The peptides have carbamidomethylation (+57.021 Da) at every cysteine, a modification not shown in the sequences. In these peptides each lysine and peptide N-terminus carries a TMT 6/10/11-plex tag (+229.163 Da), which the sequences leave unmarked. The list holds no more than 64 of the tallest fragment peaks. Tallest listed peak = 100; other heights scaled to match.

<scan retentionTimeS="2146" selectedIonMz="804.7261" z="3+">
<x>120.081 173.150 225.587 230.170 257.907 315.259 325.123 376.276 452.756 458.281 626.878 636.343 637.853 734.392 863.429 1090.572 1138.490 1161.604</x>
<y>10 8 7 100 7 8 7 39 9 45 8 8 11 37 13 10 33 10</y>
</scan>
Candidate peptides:
* IDFEECDIAADEENRK, 0.99
Calculated mass: 2411.1680 Da | Precursor error: -4.8 ppm | Explained intensity: 88% | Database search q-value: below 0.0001 | Protein match: SH3 domain-binding glutamic acid-rich-like protein (sh3bgrl, Q7T2A8) | Protein positions: 32-47 | Taxon: Danio rerio | Order taken from the database: I1-D2, F3-E4, C6-D7, A10-D11, E12-R15
Ions assigned: 120.08 [imm. F] | 230.17 [cleaved tag] | 315.26 [a1+] | 376.28 [y1+] | 452.76 [y5++] | 458.28 [b2+] | 637.85 [y9++] | 734.39 [b4+] | 863.43 [b5+] | 1090.57 [y7+] | 1138.49 [b7+] | 1161.60 [y8+]

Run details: In terms of species, the sample is from Danio rerio. Conditions of this sample: material: testis; time: 21 days exposure. Proteins were subjected to digestion with trypsin. Acquired on Q Exactive.